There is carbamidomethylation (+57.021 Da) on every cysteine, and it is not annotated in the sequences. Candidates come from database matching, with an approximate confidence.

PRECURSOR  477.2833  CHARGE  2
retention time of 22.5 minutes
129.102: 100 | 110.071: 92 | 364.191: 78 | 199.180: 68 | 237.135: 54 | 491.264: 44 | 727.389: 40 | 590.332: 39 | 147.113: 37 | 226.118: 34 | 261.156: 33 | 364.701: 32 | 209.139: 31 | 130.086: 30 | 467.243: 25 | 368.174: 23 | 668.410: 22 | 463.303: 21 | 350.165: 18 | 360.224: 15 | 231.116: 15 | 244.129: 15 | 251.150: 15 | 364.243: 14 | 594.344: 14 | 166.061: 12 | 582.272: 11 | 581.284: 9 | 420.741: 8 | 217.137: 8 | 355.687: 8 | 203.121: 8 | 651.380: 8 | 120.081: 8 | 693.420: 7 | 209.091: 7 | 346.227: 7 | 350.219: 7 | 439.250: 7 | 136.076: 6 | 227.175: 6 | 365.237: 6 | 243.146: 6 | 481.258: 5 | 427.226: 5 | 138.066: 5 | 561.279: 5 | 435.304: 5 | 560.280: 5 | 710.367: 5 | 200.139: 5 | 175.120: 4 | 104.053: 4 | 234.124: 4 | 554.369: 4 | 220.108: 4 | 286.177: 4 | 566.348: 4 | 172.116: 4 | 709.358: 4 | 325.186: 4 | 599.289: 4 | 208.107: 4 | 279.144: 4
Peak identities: y1+ 147.113 | y2+ 261.156 | y3+ 360.224 | y4+ 491.264 | y5+ 590.332 | y6+ 727.389 | y7++ 420.741 | b2+ 227.175 | b4+ 463.303 | b5+ 594.344 | y1-H2O+ 129.102 | y1-NH3+ 130.086 | y2-H2O+ 243.146 | y2-NH3+ 244.129 | y6-NH3+ 710.367 | y6-NH3++ 355.687 | b3-H2O+ 346.227 | a2+ 199.180 | a5+ 566.348 | internal VM-CO 203.121 | internal HV-CO 209.139 | internal VM 231.116 | internal HV 237.135 | internal IH 251.150 | internal IHV 350.219 | internal HVM 368.174 | internal HVMV 467.243 | internal IHVM 481.258 | M immonium 104.053 | H immonium 110.071
Call: LIHVMVNK (firm)
Molecular formula: C43H76N12O10S
Theoretical neutral mass: 952.5528 Da
Precursor error: -0.8 ppm
Cleavages seen: 7 of 7
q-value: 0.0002
Residues whose order the peaks leave open: none

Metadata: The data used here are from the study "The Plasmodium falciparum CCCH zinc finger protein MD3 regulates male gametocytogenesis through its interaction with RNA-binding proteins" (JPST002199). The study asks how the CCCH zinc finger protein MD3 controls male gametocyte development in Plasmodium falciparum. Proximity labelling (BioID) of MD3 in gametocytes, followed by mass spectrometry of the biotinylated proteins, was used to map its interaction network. Digested with trypsin. These are HCD spectra.